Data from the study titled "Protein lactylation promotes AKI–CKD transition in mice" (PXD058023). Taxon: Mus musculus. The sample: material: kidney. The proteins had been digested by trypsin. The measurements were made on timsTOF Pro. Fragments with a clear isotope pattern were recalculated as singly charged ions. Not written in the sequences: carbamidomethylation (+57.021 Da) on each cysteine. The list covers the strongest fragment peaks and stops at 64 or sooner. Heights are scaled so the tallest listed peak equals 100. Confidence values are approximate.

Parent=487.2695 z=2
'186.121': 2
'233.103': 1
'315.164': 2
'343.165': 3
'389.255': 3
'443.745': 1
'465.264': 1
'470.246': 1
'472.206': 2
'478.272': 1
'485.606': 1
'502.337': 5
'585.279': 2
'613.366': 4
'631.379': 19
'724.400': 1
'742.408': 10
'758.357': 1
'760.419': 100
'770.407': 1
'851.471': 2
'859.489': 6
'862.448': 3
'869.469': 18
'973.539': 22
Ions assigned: 186.12 (a2), 315.16 (a3), 343.17 (b3), 389.26 (y2), 472.21 (b4), 478.27 (precursor-H2O 2+), 502.34 (y3), 585.28 (b5), 613.37 (y4-H2O), 631.38 (y4), 742.41 (y5-H2O), 760.42 (y5), 859.49 (y6), 973.54 (precursor)
Likeliest peptide: NVEELK(hib)R
Certainty: 0.90
Formula: C41H72N12O15
Mass error: +0.4 ppm
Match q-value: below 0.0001
Protein match: Laminin subunit beta-1 (Lamb1, P02469)
Residues: 1654-1660
Protein's organism: Mus musculus
Neutral mass: 972.524 Da